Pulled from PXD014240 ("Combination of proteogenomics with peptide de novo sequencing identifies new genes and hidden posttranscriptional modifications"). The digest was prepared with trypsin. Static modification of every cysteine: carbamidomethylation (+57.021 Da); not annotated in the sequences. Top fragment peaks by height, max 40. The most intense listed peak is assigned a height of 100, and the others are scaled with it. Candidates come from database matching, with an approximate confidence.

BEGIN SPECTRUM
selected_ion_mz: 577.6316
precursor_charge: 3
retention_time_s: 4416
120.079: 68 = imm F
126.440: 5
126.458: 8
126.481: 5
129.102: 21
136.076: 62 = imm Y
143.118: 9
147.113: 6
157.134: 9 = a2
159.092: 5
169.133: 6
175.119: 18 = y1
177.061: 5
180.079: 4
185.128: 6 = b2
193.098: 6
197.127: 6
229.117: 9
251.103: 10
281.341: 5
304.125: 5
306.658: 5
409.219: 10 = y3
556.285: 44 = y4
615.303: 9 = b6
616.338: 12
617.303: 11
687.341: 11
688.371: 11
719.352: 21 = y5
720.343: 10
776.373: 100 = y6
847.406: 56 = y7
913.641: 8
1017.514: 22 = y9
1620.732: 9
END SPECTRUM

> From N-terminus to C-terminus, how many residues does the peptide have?
Its length is 16 residues.

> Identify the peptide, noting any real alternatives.
  LANSTQVGLAGYFFSR	near certain, 99%

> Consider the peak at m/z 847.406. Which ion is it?
You are looking at y7 at m/z 847.406, which corresponds to the last 7 residues (AGYFFSR), charge 1+.